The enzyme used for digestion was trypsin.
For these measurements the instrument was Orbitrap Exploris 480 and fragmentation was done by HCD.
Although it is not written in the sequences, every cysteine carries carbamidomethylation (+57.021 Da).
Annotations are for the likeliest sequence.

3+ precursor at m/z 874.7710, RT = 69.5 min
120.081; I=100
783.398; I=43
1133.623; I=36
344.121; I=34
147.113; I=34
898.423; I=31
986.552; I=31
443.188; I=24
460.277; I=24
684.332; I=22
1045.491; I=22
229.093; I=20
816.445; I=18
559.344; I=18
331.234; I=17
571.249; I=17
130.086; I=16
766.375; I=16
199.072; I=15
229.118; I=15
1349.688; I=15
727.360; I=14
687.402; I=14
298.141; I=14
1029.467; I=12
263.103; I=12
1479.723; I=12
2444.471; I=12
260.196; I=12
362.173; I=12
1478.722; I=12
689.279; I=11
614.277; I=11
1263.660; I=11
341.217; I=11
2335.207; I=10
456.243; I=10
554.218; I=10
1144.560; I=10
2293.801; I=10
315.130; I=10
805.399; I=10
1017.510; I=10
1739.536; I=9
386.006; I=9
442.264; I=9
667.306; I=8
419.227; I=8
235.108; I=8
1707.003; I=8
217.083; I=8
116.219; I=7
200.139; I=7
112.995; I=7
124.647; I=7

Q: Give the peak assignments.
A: 120.081 is F immonium, 130.086 is y_1-17, 147.113 is y_1, 199.072 is ES-18 internal, 217.083 is ES internal, 229.093 is b_2, 229.118 is VE internal, 235.108 is DF-28 internal, 260.196 is y_2, 263.103 is DF internal, 315.130 is GEQ internal, 331.234 is y_3, 341.217 is VQL internal, 344.121 is b_3, 362.173 is VDF internal, 442.264 is y_4-18, 443.188 is b_4, 456.243 is DVQL internal, 460.277 is y_4, 554.218 is b_5-17, 559.344 is y_5, 571.249 is b_5, 667.306 is b_6-17, 684.332 is b_6, 687.402 is y_6, 766.375 is b_7-17, 783.398 is b_7, 816.445 is y_7, 898.423 is b_8, 986.552 is y_9, 1045.491 is b_9, 1133.623 is y_10, 1144.560 is b_10, 1349.688 is y_12, 1478.722 is y_13, 1479.723 is y_13 M+1

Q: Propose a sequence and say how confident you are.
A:
#1 NNDVQLVDFVESEFLGEQVEAIK 0.99

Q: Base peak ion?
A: It is F immonium at m/z 120.081: the immonium ion of phenylalanine.

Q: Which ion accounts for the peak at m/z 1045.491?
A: m/z 1045.491 is assigned as b_9, that is, the first 9 residues (NNDVQLVDF), charge 1+.

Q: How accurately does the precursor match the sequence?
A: Expected m/z 874.7693; deviation +1.9 ppm.

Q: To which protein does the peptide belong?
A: ferroxidase (HID58_068537, A0ABQ7ZLY7, Brassica napus), residues 198 to 220 (other genes whose proteins hold it: 3).